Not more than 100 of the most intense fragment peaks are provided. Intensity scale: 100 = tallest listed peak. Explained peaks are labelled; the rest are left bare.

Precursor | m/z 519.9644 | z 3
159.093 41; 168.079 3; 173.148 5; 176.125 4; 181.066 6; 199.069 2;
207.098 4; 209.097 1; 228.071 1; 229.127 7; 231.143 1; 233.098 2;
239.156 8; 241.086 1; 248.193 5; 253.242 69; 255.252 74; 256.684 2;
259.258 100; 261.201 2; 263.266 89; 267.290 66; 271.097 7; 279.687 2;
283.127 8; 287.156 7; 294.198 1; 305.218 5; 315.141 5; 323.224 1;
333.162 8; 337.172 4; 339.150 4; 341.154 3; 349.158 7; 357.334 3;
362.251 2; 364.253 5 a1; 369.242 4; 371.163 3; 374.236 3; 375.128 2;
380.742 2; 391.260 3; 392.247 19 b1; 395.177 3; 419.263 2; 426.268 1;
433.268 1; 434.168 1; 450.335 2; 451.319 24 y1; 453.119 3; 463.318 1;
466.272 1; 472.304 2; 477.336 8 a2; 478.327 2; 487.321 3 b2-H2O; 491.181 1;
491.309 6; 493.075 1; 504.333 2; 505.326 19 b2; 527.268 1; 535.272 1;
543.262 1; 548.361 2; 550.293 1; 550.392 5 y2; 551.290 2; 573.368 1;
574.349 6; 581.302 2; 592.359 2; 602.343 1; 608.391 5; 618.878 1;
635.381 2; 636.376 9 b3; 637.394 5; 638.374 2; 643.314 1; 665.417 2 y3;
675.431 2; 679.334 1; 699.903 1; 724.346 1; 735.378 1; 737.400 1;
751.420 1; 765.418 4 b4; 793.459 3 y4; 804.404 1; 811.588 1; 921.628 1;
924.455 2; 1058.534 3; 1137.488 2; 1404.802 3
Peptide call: (tmtpro)-SLMEQDVK(tmtpro)
Confidence: high
Mods: a TMTpro tag on the N-terminus and a TMTpro tag on K8
Chemical formula: C55[13C]14H118N12[15N]4O21S
Calculated monoisotopic mass: 1556.8729 Da
Intensity explained: 13%
Cleavages seen: 7 of 7
Measured neutral mass: 1556.871 Da

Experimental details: Sample source (organism): Cricetulus griseus. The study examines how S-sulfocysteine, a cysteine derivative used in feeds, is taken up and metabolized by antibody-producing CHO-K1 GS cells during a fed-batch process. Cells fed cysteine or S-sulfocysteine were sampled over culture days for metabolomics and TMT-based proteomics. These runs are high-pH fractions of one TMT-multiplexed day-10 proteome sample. Conditions of this sample: run type: fraction series; strain: CHO-K1 GS; material: cells; extract: tryptic peptides, high pH reversed-phase fraction; fraction: fraction 2. Proteolysis: trypsin. Run on timsTOF Pro.